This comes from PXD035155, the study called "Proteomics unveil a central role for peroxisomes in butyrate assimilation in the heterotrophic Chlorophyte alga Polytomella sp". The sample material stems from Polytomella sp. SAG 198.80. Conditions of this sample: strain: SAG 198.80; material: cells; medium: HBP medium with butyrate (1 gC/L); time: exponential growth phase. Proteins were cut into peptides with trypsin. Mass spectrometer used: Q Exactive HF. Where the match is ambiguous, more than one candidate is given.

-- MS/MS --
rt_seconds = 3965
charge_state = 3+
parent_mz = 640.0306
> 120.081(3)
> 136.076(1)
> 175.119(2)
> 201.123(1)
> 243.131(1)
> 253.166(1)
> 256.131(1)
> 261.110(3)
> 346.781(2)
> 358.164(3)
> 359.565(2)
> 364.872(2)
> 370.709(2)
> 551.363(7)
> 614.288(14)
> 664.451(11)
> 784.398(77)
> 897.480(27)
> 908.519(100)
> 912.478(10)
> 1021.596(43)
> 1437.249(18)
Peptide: IRPALLEDLLGLFYER
How sure: high
Runners-up: -
Precursor error: -1.3 ppm
Explained intensity: 87%
Backbone bonds with an ion: 7 of 15
Precursor neutral mass: 1917.070 Da
Peak labels:
F immonium 120.081
Y immonium 136.076
y(1) 175.119
internal LE 243.131
b(2)-NH3 253.166
b(5) 551.363
y(4) 614.288
b(6) 664.451
y(6) 784.398
y(7) 897.480
b(8) 908.519
b(9) 1021.596